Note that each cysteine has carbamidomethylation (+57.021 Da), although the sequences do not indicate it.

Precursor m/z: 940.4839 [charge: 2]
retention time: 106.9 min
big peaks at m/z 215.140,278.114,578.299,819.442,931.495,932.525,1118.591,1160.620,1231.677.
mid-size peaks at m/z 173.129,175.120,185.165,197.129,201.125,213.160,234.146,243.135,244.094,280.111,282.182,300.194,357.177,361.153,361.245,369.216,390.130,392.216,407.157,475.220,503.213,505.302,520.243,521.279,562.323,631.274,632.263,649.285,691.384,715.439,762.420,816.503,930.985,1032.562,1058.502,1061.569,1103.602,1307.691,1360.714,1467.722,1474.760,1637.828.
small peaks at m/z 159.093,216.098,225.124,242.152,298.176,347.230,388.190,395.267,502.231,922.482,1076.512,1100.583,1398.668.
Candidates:
- EIYNELGELGALGCTIK	probable
PTMs: only the fixed ones | Elemental formula: C82H134N20O28S | Calculated monoisotopic mass: 1878.9397 Da | Precursor error: +7.2 ppm | Intensity explained: 57% | Bonds covered: 13 of 16 | Neutral mass: 1878.953 Da | Stretches of unproven order: E1-I2, T15-K17
Ion assignments:
361.25 → y3+ +TIK
521.28 → y4+ +C
578.30 → y5+ +G
691.38 → y6+ +L
762.42 → y7+ +A
819.44 → y8+ +G
932.53 → y9+ +L
1061.57 → y10+ +E
1118.59 → y11+ +G
1231.68 → y12+ +L
1360.71 → y13+ +E
1474.76 → y14+ +N
1637.83 → y15+ +Y
243.14 → b2+ +EI
520.24 → b4+ +YN
649.29 → b5+ +E
1100.58 → y11-H2O+
225.12 → b2-H2O+
388.19 → b3-H2O+
502.23 → b4-H2O+
503.21 → b4-NH3+
631.27 → b5-H2O+
632.26 → b5-NH3+
215.14 → a2+
216.10 → int. NE-CO
242.15 → int. LGA
244.09 → int. NE
278.11 → int. YN
357.18 → int. NEL
407.16 → int. YNE
Likely also present: VLSICFGATDTPLLSGTK (2+), giving b2+ 213.16, b3+ 300.19, y4+ 392.22, y5+ 505.30, y7+ 715.44, y10+ 1032.56, y11+ 1103.60, y12+ 1160.62, y13+ 1307.69, y14+ 1467.72

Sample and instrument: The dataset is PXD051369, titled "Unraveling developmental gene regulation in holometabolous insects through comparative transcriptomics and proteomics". The material is from Bombyx mori. Sample conditions: material: whole animal; time: pupa, day 3 post-pupation; stage: pupa. Protease for the digest: trypsin. The instrument in this experiment was Orbitrap Exploris 480; ions were fragmented by HCD.